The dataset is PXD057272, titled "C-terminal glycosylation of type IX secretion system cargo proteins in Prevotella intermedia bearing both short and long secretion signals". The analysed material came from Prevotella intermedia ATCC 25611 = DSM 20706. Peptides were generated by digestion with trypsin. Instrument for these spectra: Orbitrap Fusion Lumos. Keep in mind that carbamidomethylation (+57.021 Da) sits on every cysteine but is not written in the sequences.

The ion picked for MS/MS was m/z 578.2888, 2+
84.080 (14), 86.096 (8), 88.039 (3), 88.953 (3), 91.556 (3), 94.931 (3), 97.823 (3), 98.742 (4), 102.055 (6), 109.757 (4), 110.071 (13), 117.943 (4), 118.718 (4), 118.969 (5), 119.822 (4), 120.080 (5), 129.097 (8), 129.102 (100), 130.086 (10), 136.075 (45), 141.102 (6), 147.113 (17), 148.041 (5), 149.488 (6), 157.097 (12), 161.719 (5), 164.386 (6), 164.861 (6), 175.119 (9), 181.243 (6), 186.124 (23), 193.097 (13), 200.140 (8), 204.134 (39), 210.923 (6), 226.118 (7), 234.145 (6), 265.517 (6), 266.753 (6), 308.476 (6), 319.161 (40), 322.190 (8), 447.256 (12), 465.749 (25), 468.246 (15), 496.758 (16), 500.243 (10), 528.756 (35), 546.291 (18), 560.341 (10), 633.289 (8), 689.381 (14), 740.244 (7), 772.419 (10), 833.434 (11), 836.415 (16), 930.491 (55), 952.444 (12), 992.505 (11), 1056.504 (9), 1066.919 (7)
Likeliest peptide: VGYM(+15.99)ELKDGK, confident
Molecular formula: C50H82N12O17S; Bonds covered: 9 of 9; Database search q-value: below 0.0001; Protein match: Lipocalin-like domain-containing protein (CTI18_04615, A0A2G8IAY5); Protein's organism: Prevotella intermedia; Precursor neutral mass: 1154.563 Da; Residues the ladder does not order: none
Fragment ions:
  129.10 a2
  136.08 Y immonium
  319.16 y3
  204.13 y2
  528.76 y9^2+
  186.12 y2-18
  546.29 p-64^2+
  147.11 y1
  836.42 y7
  496.76 y9-64^2+
  468.25 y8-64^2+
  84.08 K-17 immonium
  689.38 y6
  447.26 y4
  157.10 b2
  952.44 b8
  992.51 y9-64
  500.24 y8^2+
  560.34 y5
  772.42 y7-64
  130.09 y1-17
  1056.50 y9
  86.10 L/I immonium
  102.06 E immonium
  88.04 D immonium